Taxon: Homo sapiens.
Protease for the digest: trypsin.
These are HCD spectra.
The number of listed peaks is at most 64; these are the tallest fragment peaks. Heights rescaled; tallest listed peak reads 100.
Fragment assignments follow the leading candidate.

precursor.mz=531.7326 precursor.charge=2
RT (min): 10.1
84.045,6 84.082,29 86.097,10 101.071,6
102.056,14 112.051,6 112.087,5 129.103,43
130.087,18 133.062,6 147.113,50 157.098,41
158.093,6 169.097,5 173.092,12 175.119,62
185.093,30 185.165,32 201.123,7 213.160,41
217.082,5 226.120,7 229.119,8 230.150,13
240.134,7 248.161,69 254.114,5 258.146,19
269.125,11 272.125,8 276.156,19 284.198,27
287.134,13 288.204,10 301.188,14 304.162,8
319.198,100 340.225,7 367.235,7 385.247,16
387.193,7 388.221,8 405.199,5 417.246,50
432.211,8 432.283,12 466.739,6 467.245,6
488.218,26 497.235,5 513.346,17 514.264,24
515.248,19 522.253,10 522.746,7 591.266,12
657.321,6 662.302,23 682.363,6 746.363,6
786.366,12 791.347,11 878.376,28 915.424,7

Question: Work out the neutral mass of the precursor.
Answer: With 1.00728 as the proton mass, (m/z − 1.00728) × 2 = 1061.451 Da.

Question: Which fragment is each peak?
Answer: 147.113 is y1; 276.156 is y2; 405.199 is y3; 591.266 is y5; 662.302 is y6; 791.347 is y7; 878.376 is y8; 488.218 is y9++; 185.093 is b2; 272.125 is b3; 129.103 is y1-H2O; 130.087 is y1-NH3; 258.146 is y2-H2O; 387.193 is y3-H2O; 254.114 is b3-H2O; 157.098 is a2; 84.045 is immonium E-H2O; 84.082 is immonium K-NH3; 102.056 is immonium E

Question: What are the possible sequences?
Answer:
* SPSEAADEEK - 0.99

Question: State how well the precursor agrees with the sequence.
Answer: Error -0.6 ppm vs. calculated m/z 531.7329.

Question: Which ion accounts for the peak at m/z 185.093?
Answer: Identity of m/z 185.093: b2 - the first 2 residues (SP), charge 1+.